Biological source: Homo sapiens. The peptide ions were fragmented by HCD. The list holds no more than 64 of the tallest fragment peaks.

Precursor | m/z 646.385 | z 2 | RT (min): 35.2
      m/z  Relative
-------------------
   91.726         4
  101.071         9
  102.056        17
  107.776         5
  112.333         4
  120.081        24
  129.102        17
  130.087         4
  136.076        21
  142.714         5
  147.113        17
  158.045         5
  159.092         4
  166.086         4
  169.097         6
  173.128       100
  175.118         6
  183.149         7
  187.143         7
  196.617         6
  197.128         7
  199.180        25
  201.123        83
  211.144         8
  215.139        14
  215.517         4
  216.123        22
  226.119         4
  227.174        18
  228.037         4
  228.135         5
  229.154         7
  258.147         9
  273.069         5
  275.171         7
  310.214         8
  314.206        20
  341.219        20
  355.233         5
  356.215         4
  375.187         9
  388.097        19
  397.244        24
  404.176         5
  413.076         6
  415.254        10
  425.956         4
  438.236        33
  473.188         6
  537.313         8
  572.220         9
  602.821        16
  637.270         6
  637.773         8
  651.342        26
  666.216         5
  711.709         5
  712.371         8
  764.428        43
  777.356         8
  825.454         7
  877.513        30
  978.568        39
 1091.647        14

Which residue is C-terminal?
K, that is, lysine.

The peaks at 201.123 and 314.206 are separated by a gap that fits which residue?
The match is leucine or isoleucine (L/I): gap 113.083, residue mass 113.084.

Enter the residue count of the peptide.
Length: 11 residues.

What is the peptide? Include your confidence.
SLLTLLNVYQK
Chance of being right: 0.99

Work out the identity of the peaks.
- 147.113: y1
- 275.171: y2
- 438.236: y3
- 651.342: y5
- 764.428: y6
- 877.513: y7
- 978.568: y8
- 1091.647: y9
- 201.123: b2
- 314.206: b3
- 415.254: b4
- 129.102: y1-H2O
- 130.087: y1-NH3
- 258.147: y2-NH3
- 397.244: b4-H2O
- 173.128: a2
- 187.143: internal LT-CO
- 197.128: internal LT-H2O
- 199.180: internal LL-CO
- 215.139: internal LT
- 227.174: internal LL
- 228.135: internal LN
- 341.219: internal LLN
- 101.071: imm Q
- 136.076: imm Y

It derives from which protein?
Protein TASOR (TASOR, Q9UK61), residues 1387 to 1397.